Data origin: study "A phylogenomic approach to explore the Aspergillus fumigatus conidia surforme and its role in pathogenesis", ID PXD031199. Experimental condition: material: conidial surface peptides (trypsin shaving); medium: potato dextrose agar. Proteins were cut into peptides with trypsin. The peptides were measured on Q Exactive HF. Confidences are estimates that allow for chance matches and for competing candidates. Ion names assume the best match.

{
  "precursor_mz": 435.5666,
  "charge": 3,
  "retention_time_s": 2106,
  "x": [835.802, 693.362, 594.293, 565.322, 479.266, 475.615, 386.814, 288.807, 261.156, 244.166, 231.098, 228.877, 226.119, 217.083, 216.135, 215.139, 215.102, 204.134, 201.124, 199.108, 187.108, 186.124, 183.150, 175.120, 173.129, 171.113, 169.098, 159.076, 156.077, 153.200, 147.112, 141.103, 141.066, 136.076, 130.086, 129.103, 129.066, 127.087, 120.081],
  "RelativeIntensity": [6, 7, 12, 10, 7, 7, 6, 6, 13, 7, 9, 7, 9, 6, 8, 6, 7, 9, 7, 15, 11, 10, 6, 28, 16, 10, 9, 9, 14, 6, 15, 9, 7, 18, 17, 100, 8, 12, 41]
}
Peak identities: 147.112 is y1 +K, 204.134 is y2 +G, 261.156 is y3 +G, 479.266 is y5 +FA, 594.293 is y6 +D, 693.362 is y7 +V, 199.108 is b2 +TP, 129.103 is y1-H2O, 130.086 is y1-NH3, 186.124 is y2-H2O, 187.108 is y2-NH3, 171.113 is a2, 120.081 is immonium F
Match: TPEGKVVDFAGGK
Probability: 99%
Elemental formula: C58H93N15O19
Calculated mass: 1303.6772 Da
Mass error: +0.6 ppm
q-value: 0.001
Precursor neutral mass: 1303.678 Da
Residues the ladder does not order: T1-P2, E3-V6, F9-A10